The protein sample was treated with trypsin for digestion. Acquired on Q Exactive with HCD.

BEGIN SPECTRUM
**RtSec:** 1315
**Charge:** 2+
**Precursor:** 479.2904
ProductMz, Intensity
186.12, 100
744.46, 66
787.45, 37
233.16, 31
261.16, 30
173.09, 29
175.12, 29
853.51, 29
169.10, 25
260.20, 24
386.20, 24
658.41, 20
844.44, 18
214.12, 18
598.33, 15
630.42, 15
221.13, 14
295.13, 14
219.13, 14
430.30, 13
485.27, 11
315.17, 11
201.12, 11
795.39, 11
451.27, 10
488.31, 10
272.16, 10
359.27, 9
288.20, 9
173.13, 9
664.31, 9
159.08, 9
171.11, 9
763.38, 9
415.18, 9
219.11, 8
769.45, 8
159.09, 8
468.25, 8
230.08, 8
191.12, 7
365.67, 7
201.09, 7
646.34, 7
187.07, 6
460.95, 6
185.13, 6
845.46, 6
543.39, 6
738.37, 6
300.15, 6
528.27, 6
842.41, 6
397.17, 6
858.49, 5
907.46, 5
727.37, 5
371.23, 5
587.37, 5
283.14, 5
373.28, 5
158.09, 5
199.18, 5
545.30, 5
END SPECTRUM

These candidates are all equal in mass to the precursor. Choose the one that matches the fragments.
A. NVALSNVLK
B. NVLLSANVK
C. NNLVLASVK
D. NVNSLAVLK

Answer: D
Compare the matched b and y ions: 5 for A, 2 for B, 0 for C and 8 for D.

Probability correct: 0.99
Marked peaks:
260.20	y_2
359.27	y_3
430.30	y_4
543.39	y_5
630.42	y_6
744.46	y_7
214.12	b_2
528.27	b_5
186.12	a_2
272.16	internal SLA
315.17	internal NSL
371.23	internal SLAV
386.20	internal NSLA